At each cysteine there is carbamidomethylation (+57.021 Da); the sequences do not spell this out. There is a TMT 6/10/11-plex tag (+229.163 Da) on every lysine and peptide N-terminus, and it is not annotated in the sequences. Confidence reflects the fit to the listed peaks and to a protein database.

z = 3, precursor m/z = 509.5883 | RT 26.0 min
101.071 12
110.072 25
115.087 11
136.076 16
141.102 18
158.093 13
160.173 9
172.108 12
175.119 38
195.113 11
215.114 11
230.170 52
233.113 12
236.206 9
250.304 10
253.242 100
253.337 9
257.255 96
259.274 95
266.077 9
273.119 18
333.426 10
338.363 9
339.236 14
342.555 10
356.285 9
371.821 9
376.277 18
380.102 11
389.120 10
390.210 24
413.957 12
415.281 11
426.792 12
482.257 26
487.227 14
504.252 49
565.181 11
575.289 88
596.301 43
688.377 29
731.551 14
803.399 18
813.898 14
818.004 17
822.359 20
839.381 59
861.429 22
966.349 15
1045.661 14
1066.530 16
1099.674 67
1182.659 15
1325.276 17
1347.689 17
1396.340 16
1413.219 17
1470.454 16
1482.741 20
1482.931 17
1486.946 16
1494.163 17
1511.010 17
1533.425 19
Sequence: HDNQDIANSAGR (near certain)
Modifications: only the fixed ones
Molecular formula: C58[13C]4H100N21[15N]O23
Calculated mass: 1525.7436 Da
Explained intensity: 37%
Backbone bonds with an ion: 8 of 11
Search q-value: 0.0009
Measured neutral mass: 1525.743 Da
Residues whose order the peaks leave open: H1-D2, S9-G11
Labelled peaks: y1 (175.119) | y4 (390.210) | y5 (504.252) | y6 (575.289) | y7 (688.377) | y8 (803.399) | b2 (482.257) | b3 (596.301) | b5 (839.381) | y1-NH3 (158.093) | y2-NH3 (215.114) | y5-NH3 (487.227) | b5-NH3 (822.359) | a1 (339.236) | internal-ANS (273.119) | imm Q (101.071) | imm H (110.072) | tag ion (230.170)

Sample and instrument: The specimen is from Mytilus galloprovincialis. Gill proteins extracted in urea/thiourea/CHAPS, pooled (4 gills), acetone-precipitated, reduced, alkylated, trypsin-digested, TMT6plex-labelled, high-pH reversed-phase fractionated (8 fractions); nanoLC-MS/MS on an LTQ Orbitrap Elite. Experimental condition: run type: fraction series; material: gills; mixed conditions: control, solvent control (acetone) and TDCPP 10 µg/L at 7 and 28 days; extract: high pH reversed-phase peptide fraction; fraction: fraction 1. Proteins were proteolysed with trypsin. Source instrument: LTQ Orbitrap Elite.